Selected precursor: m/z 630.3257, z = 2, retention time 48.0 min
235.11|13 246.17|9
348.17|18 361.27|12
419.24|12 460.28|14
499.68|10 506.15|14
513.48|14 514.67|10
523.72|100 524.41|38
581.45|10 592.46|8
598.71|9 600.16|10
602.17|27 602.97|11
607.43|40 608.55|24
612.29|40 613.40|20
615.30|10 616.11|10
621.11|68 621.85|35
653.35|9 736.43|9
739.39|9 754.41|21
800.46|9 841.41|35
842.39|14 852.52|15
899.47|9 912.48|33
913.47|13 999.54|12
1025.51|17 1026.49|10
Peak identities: 246.17 [y2], 361.27 [y3], 460.28 [y4], 607.43 [y5], 754.41 [y6], 841.41 [y7], 912.48 [y8], 1025.51 [y9], 513.48 [y9^2], 235.11 [b2], 348.17 [b3], 419.24 [b4], 506.15 [b5], 653.35 [b6], 800.46 [b7], 899.47 [b8], 736.43 [y6-H2O], 621.11 [p-H2O^2], 842.39 [y7 13C], 913.47 [y8 13C], 1026.49 [y9 13C]
Likeliest peptide: AYLASFFVDAR, 99%
Modified residues: none | Mass error: +1.8 ppm | Intensity explained: 49% | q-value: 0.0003 | Observed mass: 1258.637 Da | Cleavage: one end was not made by the enzyme | Residues the ladder does not order: A1-Y2, A10-R11

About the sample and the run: The sample: run type: standard; material: synthetic tryptic peptide pool. The instrument in this experiment was Orbitrap Fusion ETD; ions were fragmented by CID. Fragment m/z values are accurate only to about 0.5. Material: synthetic peptides.